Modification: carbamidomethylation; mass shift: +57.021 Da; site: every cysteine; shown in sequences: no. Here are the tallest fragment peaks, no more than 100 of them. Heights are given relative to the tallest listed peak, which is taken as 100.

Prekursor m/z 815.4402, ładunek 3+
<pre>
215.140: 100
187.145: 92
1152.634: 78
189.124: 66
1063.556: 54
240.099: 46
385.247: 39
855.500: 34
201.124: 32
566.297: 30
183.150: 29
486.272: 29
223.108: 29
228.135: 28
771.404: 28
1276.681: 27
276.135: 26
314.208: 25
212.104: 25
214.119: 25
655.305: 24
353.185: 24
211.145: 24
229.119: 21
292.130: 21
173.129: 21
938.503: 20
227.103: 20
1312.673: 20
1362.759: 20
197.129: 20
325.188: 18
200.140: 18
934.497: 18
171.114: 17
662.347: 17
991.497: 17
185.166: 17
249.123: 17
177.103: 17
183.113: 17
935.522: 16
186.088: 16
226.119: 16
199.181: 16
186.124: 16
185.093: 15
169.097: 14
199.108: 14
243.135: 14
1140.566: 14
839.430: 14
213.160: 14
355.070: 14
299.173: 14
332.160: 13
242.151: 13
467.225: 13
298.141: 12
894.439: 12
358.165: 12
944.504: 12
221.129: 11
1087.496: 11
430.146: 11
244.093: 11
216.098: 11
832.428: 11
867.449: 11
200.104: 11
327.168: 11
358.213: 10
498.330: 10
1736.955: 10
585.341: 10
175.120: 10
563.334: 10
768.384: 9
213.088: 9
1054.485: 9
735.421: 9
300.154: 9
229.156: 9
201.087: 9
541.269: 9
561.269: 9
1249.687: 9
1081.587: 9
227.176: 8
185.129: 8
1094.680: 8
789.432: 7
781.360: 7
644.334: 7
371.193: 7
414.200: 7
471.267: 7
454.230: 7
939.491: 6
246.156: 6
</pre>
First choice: TIVAINKDPEAPIFQVADYGIVA
Reliability: 99%
Elemental formula: C113H178N26O34
Monoisotopic mass: 2443.2999 Da
Precursor mass error: -0.5 ppm
Share of listed intensity explained: 36%
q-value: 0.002
Protein: Electron transfer flavoprotein subunit alpha, mitochondrial (Etfa, Q99LC5)
Residues: 295-317
Precursor neutral mass: 2443.299 Da
Matched peaks: 189.124 (y2); 215.140 (b2); 314.208 (b3); 385.247 (b4); 498.330 (b5); 855.500 (b8); 1081.587 (b10); 1152.634 (b11); 1249.687 (b12); 1362.759 (b13); 1736.955 (b16); 171.114 (y2-H2O); 197.129 (b2-H2O); 935.522 (b9-NH3); 1063.556 (b20-NH3^2); 187.145 (a2); 298.141 (int. PEA); 299.173 (int. AIN); 358.213 (int. PIF); 414.200 (int. QVAD); 486.272 (int. PIFQ); 585.341 (int. PIFQV)

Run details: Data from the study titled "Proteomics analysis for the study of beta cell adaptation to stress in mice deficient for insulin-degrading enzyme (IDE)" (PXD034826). The sample material stems from Mus musculus. Experimental condition: strain: NOD; material: pancreatic islets. The proteins were cleaved with trypsin. Instrument | timsTOF. Fragment peaks have been charge-reduced to 1+ wherever their charge could be determined.